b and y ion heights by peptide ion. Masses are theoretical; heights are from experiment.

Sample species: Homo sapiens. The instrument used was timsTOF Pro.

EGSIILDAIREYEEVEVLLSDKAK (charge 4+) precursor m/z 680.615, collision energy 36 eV
1110.592[81] [y19(2+)]
1002.583[55] [y9]
873.540[69] [y8]
799.420[68] [b8]
774.472[94] [y7]
745.380[100] [b13(2+)]
680.372[88] [y12(2+)]
661.388[72] [y6]
548.304[87] [y5]
346.245[88] [y3]

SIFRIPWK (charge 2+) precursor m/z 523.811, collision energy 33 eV
900.509[28] [b7]
846.498[49] [y6]
699.430[39] [y5]
617.377[100] [b5]
504.293[52] [b4]
430.245[31] [y3]
348.192[43] [b3]
333.192[42] [y2]

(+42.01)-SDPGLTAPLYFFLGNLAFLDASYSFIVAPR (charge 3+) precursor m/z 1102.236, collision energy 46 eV
1346.712[98] [y24(2+)]
1311.194[57] [y23(2+)]
1206.125[100] [y21(2+)]
684.320[46] [b7]
613.314[50] [y11(2+)]
613.283[79] [b6]

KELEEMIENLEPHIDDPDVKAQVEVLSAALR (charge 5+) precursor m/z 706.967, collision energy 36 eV
1595.911[21] [y15]
1358.651[40] [b11]
1124.028[100] [b19(2+)]
1085.631[42] [y10]
1074.494[26] [b18(2+)]
968.454[8] [b16(2+)]
957.573[70] [y9]
873.439[58] [b7]
858.504[53] [y8]
798.459[56] [y15(2+)]
760.355[87] [b6]
729.462[57] [y7]
630.393[49] [y6]
629.314[28] [b5]
517.309[84] [y5]
430.277[92] [y4]
359.240[78] [y3]

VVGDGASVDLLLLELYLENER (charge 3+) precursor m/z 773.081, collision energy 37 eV
1178.605[11] [y9]
1139.631[48] [b12]
1065.521[34] [y8]
1026.547[59] [b11]
936.479[43] [y7]
823.394[13] [y6]
800.378[45] [b9]
660.331[100] [y5]
547.247[95] [y4]
418.204[73] [y3]
371.193[85] [b4]

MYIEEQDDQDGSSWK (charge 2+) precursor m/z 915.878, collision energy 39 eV
1423.561[47] [y12]
1294.518[37] [y11]
1267.478[44] [b10]
1165.476[75] [y10]
1037.417[51] [y9]
807.363[17] [y7]
794.339[33] [b6]
679.305[57] [y6]
666.280[88] [b5]
564.278[53] [y5]
537.238[100] [b4]
507.256[68] [y4]
420.224[54] [y3]
408.195[39] [b3]
333.192[39] [y2]
295.111[53] [b2]

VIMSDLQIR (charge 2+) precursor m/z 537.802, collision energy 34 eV
975.529[34] [y8]
862.445[100] [y7]
731.405[91] [y6]
644.373[38] [y5]
529.346[36] [y4]
416.262[23] [y3]

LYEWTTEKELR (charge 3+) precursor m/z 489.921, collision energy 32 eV
1062.558[66] [y8]
876.479[97] [y7]
775.431[72] [y6]
677.836[67] [y10(2+)]
674.383[85] [y5]
545.341[100] [y4]
531.783[53] [y8(2+)]
438.743[96] [y7(2+)]
417.246[81] [y3]
388.219[79] [y6(2+)]
288.203[82] [y2]

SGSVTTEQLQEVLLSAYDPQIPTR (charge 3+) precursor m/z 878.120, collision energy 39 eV
1160.543[75] [b11]
1147.574[71] [y10]
1060.542[45] [y9]
989.505[74] [y8]
826.442[72] [y7]
711.415[31] [y6]
662.299[23] [b7]
356.211[100] [y6(2+)]

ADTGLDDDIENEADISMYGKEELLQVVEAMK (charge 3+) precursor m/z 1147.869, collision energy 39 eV
1435.178[41] [y25(2+)]
1077.545[47] [y19(2+)]
984.513[66] [y17(2+)]
803.305[100] [b8]
737.403[53] [y13(2+)]
573.251[66] [b6]
458.225[97] [b5]
345.140[72] [b4]

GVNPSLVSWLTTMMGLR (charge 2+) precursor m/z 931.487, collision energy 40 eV
1494.781[36] [y13]
1294.665[47] [y11]
1195.596[77] [y10]
1108.564[70] [y9]
1053.573[8] [b10]
922.485[64] [y8]
809.401[69] [y7]
754.409[100] [b8]
708.353[44] [y6]
667.377[77] [b7]
607.305[58] [y5]
568.309[76] [b6]
476.265[76] [y4]
455.225[60] [b5]
368.193[50] [b4]
271.140[69] [b3]